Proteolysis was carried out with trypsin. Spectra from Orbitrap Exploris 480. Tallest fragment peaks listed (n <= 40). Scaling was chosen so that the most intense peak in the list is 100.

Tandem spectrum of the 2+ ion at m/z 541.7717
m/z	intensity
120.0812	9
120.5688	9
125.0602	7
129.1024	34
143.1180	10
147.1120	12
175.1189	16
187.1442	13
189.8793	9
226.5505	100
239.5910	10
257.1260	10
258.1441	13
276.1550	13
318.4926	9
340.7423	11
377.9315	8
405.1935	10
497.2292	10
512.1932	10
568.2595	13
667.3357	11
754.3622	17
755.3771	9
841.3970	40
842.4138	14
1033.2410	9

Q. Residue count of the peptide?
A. Residues: 10.

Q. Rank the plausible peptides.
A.
1. AGLSSVYEEK, probability 99%

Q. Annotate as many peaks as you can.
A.
147.1120 → y1
276.1550 → y2
405.1935 → y3
568.2595 → y4
667.3357 → y5
754.3622 → y6
841.3970 → y7
129.1024 → y1-H2O
258.1441 → y2-H2O

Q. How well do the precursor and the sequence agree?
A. The calculated m/z comes out at 541.7719, for an error of -0.3 ppm.

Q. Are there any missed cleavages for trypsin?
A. No site was missed.

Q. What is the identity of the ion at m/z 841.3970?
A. m/z 841.3970 is assigned as y7, that is, the last 7 residues (SSVYEEK), charge 1+.